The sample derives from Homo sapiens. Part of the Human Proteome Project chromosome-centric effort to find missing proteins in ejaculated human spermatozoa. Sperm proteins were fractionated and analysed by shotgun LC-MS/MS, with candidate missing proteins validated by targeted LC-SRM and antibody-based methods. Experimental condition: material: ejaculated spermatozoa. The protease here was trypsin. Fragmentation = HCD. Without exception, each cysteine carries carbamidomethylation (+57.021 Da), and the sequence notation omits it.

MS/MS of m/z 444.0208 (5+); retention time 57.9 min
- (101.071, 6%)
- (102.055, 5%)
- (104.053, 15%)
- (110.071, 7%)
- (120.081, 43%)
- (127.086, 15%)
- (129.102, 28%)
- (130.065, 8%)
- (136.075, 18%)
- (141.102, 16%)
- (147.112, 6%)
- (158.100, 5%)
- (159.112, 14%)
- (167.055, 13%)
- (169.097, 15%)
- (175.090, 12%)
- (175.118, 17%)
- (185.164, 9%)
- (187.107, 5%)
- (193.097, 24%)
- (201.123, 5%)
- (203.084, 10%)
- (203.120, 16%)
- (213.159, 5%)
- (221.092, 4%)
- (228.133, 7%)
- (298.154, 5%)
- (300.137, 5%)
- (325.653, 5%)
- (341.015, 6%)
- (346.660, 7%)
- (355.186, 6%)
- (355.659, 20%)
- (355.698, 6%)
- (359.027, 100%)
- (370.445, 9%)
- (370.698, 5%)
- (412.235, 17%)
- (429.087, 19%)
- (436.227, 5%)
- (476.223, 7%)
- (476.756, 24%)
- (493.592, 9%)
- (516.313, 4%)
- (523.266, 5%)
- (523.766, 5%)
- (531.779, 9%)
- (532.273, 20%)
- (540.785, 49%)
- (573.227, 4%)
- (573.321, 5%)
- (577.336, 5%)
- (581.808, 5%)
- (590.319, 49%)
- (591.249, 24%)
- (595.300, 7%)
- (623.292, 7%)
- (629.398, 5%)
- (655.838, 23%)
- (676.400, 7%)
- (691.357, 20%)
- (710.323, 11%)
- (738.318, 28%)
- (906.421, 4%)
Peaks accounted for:
- y1, 175.118
- y5, 573.321
- y7++, 412.235
- y8++, 476.756
- y9++, 540.785
- y10++, 590.319
- y11++, 655.838
- y12++, 691.357
- y13+++, 493.592
- b4, 476.223
- b5, 591.249
- b6, 738.318
- y9-H2O++, 531.779
- y9-NH3++, 532.273
- y10-NH3++, 581.808
- a6, 710.323
- PA-CO internal, 141.102
- PA internal, 169.097
- AM-CO internal, 175.090
- AM internal, 203.084
- VQ internal, 228.133
- PAM internal, 300.137
- LHQG internal, 436.227
- Imm-Q, 101.071
- Imm-E, 102.055
- Imm-M, 104.053
- Imm-H, 110.071
- Imm-F, 120.081
ID: DGFRDFPAMVQELHQGGRR
Estimated confidence: 0.99
Modified residues: none | Molecular formula: C95H146N32O28S | Intensity explained: 52% | Bonds covered: 11 of 18 | Protein's organism: Homo sapiens | Precursor neutral mass: 2215.068 Da | Order taken from the database: D1-R4, L13-H14, Q15-R18